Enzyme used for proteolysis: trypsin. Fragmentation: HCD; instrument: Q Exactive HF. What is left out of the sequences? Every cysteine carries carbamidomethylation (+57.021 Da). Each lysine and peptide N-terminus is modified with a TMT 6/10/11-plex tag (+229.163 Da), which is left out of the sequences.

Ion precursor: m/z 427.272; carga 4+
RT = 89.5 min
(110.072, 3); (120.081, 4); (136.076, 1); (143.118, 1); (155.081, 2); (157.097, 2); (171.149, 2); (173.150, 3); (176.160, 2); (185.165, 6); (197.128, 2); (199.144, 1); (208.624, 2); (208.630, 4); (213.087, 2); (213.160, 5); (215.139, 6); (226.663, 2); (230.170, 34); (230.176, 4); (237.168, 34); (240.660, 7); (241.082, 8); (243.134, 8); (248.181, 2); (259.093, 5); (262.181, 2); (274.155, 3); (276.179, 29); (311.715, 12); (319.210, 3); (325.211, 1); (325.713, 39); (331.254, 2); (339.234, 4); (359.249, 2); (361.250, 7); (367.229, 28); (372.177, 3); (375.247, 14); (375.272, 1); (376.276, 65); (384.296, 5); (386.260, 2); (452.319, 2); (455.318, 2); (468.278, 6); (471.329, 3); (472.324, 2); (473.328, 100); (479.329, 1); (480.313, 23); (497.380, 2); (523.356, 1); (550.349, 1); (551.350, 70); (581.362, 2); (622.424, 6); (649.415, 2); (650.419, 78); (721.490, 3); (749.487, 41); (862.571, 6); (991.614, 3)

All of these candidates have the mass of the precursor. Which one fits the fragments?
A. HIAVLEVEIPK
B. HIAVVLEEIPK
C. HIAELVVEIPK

The answer is B, HIAVVLEEIPK.

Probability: 0.99
Ion assignments:
110.072,imm. H
171.149,VV-CO internal
185.165,VL-CO internal
199.144,VV internal
213.160,VL internal
215.139,LE-CO internal
230.170,cleaved tag
237.168,y2++
240.660,b2++
241.082,EE-H2O internal
243.134,LE internal
259.093,EE internal
276.179,b3++
325.713,b4++
339.234,a1
359.249,y1-NH3
367.229,b1
372.177,LEE internal
375.247,b5++
376.276,y1
452.319,a2
455.318,y2-H2O
473.328,y2
480.313,b2
523.356,a3
551.350,b3
622.424,a4
650.419,b4
721.490,a5
749.487,b5
862.571,b6
991.614,b7